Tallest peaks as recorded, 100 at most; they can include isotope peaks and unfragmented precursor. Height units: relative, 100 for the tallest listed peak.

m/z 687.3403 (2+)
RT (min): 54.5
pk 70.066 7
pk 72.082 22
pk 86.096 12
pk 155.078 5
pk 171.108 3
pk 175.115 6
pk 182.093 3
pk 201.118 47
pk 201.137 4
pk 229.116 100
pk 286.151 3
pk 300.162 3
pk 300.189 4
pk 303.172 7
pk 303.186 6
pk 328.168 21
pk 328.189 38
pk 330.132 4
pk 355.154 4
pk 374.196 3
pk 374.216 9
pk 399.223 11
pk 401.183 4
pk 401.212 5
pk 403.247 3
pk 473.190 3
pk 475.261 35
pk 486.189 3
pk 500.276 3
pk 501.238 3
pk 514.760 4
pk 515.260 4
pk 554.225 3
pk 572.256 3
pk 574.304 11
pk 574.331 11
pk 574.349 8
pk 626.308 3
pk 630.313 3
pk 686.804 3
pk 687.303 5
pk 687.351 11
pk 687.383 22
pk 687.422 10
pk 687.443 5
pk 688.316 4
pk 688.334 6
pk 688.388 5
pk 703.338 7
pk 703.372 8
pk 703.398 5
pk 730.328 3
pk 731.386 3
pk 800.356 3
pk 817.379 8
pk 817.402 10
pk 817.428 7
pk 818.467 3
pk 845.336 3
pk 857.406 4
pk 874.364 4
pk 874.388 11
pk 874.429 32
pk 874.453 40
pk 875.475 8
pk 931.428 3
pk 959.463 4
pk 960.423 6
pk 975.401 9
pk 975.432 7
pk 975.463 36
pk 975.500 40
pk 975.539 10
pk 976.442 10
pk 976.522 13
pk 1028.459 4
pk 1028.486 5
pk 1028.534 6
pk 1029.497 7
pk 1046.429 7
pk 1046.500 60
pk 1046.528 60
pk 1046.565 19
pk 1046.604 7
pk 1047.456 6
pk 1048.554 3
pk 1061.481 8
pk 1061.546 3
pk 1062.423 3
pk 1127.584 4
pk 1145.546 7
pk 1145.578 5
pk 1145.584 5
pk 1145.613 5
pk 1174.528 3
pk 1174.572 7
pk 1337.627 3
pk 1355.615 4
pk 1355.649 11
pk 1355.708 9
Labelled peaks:
175.115  y1 +R
303.172  y3 +GA
374.216  y4 +A
475.261  y5 +T
574.331  y6 +V
703.372  y7 +E
817.428  y8 +N
874.429  y9 +G
975.500  y10 +T
1046.528  y11 +A
1145.584  y12 +V
229.116  b2 +DL
328.189  b3 +V
399.223  b4 +A
500.276  b5 +T
800.356  b8 +GNE
286.151  y3-NH3
857.406  y9-NH3
1028.534  y11-H2O
1029.497  y11-NH3
514.760  y11-H2O++
515.260  y11-NH3++
1127.584  y12-H2O
201.118  a2
300.189  a3
687.351  parent++
72.082  immonium V
86.096  immonium L/I
Assignment: DLVATGNEVTAGAR, 99%
PTMs: none
Molecular formula: C56H96N18O22
Theoretical neutral mass: 1372.6947 Da
Precursor mass error: -20.8 ppm
Explained intensity: 47%
Bonds covered: 11 of 13
Source protein: NAD-dependent epimerase/dehydratase (Lreu_1882, A5VMP5)
Measured neutral mass: 1372.666 Da
Order taken from the database: D1-L2, G12-A13

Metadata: Conditions of this sample: organism: Lactobacillus reuteri; strain: ATCC 23272; material: cell pellet; time: 60 h growth; medium: MRS broth, anaerobic. Protein cleavage by trypsin. The mass spectrometer was TripleTOF 5600.